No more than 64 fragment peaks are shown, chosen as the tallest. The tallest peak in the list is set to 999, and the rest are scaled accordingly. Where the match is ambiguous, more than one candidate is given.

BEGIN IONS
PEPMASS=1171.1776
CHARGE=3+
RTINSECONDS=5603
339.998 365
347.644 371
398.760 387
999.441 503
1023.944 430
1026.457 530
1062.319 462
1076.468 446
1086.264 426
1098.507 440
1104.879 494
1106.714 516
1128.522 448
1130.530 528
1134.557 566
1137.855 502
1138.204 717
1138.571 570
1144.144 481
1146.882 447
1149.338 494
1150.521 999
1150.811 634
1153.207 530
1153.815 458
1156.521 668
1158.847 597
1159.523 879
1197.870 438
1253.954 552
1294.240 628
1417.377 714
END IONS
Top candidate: unidentified

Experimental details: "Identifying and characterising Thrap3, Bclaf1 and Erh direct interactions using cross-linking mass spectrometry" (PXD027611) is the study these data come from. Taxonomy: Mus musculus. Digested with trypsin. Fragmentation was carried out by CID, with Orbitrap Fusion Lumos as the instrument.